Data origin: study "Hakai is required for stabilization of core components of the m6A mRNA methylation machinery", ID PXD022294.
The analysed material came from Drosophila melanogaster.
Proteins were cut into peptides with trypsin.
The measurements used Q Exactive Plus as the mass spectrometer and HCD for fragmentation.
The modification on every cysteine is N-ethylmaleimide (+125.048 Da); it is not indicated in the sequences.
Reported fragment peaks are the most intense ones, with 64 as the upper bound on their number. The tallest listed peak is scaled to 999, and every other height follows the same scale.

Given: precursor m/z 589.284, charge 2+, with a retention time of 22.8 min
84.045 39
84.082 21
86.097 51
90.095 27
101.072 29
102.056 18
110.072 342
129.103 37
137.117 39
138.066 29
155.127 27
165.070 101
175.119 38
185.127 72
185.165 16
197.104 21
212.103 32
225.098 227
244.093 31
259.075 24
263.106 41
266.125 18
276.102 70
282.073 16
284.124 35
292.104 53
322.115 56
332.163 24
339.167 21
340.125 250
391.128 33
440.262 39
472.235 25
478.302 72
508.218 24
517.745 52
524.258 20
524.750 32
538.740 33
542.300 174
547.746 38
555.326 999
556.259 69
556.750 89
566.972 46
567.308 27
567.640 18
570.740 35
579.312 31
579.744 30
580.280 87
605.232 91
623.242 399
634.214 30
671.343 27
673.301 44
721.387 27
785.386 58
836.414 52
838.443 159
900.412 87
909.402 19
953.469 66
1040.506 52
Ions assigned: 175.119 y1 +R, 555.326 y5, 838.443 y8 +PAD, 953.469 y9 +D, 1040.506 y10 +S, 225.098 b2 +HS, 340.125 b3 +D, 508.218 b5 +PA, 623.242 b6 +D, 440.262 y4-H2O, 322.115 b3-H2O, 605.232 b6-H2O, 197.104 a2, 580.280 precursor-H2O(2+), 284.124 int. DPA, 110.072 imm. H
Suggested sequence: HSDPADPPSVR, 99%
Monoisotopic mass: 1176.5523 Da | Intensity explained: 59% | Protein: Lysosomal Pro-X carboxypeptidase (38C.55, Q9VIM0) | Location: 448-458 | Taxon: Drosophila melanogaster | Neutral mass: 1176.553 Da